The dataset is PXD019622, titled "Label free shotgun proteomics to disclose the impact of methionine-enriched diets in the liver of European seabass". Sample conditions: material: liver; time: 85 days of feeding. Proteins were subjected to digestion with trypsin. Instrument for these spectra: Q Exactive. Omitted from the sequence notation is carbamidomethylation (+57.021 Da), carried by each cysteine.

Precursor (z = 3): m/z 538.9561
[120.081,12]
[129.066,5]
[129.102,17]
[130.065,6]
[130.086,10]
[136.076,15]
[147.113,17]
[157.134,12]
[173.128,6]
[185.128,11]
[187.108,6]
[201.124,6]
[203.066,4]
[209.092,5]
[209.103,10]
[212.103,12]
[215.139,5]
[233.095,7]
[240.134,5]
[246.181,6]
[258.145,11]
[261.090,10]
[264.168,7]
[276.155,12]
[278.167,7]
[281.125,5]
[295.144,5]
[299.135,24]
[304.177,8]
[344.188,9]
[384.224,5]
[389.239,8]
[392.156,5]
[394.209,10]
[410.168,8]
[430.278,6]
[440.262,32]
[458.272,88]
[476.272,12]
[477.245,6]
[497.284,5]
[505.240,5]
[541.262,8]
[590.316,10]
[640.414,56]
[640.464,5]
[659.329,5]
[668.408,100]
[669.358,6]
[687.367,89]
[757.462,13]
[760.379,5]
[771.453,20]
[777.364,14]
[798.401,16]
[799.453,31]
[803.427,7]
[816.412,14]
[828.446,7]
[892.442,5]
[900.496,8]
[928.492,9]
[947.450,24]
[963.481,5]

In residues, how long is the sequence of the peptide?
Peptide length = 14 residues.

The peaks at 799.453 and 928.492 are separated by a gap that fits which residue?
That is a gap of 129.039, so it matches glutamate (E) (residue mass 129.043).

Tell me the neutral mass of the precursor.
Applying (m/z − 1.00728) × 3 yields 1613.846 Da.

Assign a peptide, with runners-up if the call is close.
RITSPLMEPNSIEK (near certain, 99%)

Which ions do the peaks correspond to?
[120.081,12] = ?
[129.066,5] = ?
[129.102,17] = y1-H2O
[130.065,6] = ?
[130.086,10] = y1-NH3
[136.076,15] = ?
[147.113,17] = y1
[157.134,12] = ?
[173.128,6] = internal-SI-CO
[185.128,11] = ?
[187.108,6] = ?
[201.124,6] = internal-SI
[203.066,4] = ?
[209.092,5] = ?
[209.103,10] = ?
[212.103,12] = internal-PN
[215.139,5] = internal-IT
[233.095,7] = internal-ME-CO
[240.134,5] = ?
[246.181,6] = ?
[258.145,11] = y2-H2O
[261.090,10] = internal-ME
[264.168,7] = ?
[276.155,12] = y2
[278.167,7] = b5++
[281.125,5] = internal-PNS-H2O
[295.144,5] = ?
[299.135,24] = internal-PNS
[304.177,8] = ?
[344.188,9] = y6++
[384.224,5] = ?
[389.239,8] = y3
[392.156,5] = ?
[394.209,10] = ?
[410.168,8] = ?
[430.278,6] = a4
[440.262,32] = b4-H2O
[458.272,88] = b4
[476.272,12] = y4
[477.245,6] = ?
[497.284,5] = ?
[505.240,5] = ?
[541.262,8] = internal-PNSIE
[590.316,10] = y5
[640.414,56] = a6
[640.464,5] = ?
[659.329,5] = ?
[668.408,100] = b6
[669.358,6] = y6-H2O
[687.367,89] = y6
[757.462,13] = ?
[760.379,5] = ?
[771.453,20] = a7
[777.364,14] = ?
[798.401,16] = y7-H2O
[799.453,31] = b7
[803.427,7] = ?
[816.412,14] = y7
[828.446,7] = ?
[892.442,5] = ?
[900.496,8] = a8
[928.492,9] = b8
[947.450,24] = y8
[963.481,5] = ?

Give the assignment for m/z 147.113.
The ion y1 gives the peak at m/z 147.113; it corresponds to the last residue (K), charge 1+.

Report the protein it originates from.
Proteasome subunit alpha type (psma5, A0A8P4KFC5), residues 53 to 66.

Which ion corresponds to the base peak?
That's b6 at m/z 668.408, in other words the first 6 residues (RITSPL), charge 1+.

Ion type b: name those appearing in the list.
b4, b5, b6, b7 and b8.